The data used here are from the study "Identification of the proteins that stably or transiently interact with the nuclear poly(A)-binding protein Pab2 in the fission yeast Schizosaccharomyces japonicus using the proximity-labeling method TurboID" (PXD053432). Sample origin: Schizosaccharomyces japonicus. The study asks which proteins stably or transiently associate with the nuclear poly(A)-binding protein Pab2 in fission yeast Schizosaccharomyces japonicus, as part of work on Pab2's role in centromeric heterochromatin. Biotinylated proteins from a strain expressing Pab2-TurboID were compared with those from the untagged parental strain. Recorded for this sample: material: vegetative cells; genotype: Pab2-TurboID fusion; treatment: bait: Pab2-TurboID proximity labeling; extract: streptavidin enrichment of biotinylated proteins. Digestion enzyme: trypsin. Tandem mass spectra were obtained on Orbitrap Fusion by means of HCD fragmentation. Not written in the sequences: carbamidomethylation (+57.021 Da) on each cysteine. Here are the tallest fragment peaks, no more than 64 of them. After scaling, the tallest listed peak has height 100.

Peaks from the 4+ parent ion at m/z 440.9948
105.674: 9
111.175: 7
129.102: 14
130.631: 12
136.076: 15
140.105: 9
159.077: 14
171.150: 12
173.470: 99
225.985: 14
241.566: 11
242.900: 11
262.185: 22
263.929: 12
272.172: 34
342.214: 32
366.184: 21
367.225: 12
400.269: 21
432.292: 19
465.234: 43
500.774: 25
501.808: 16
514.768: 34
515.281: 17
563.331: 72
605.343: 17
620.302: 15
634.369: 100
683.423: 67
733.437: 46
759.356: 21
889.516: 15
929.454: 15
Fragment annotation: 136.076 imm(Y); 159.077 a2; 272.172 y2; 367.225 y6(2+); 400.269 y3; 465.234 b9(2+); 501.808 y9(2+); 514.768 b10(2+); 563.331 y4; 634.369 y5; 733.437 y6; 759.356 b7; 929.454 b9
Rank 1: DAQHHGILGVVAYKPR (high, 99%)
Formula: C79H125N25O21
Monoisotopic mass: 1759.9482 Da
Mass error: +1.1 ppm
Species: Schizosaccharomyces japonicus
Residues the ladder does not order: D1-I7, L8-G9, P15-R16